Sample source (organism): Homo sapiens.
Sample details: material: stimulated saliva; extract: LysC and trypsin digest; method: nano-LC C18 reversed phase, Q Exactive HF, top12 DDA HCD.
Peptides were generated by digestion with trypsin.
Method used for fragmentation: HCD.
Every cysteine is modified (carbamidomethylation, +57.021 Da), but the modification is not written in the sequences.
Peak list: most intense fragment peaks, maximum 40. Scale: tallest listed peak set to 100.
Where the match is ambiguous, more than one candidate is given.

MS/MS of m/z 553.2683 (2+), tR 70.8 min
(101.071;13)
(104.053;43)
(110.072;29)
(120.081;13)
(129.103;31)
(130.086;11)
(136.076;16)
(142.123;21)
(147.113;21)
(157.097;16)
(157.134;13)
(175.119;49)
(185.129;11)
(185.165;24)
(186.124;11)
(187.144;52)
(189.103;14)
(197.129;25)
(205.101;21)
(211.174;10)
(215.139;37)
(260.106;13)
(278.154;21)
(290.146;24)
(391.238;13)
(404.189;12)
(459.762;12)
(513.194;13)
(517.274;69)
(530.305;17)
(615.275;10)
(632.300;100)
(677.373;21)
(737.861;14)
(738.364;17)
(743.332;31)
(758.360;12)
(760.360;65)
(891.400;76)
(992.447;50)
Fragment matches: 175.119 = y1, 290.146 = y2, 404.189 = y3, 517.274 = y4, 632.300 = y5, 760.360 = y6, 891.400 = y7, 992.447 = y8, 215.139 = b2, 615.275 = y5-NH3, 743.332 = y6-NH3, 197.129 = b2-H2O, 187.144 = a2, 260.106 = internal-MQ, 101.071 = Imm-Q, 104.053 = Imm-M
Hits:
1. LTMQN(+0.98)LNDR (confidence 0.50)
2. ITMQN(+0.98)LNDR (confidence 0.50)
Mass alone cannot separate the I and L versions.
Precursor neutral mass: 1104.522 Da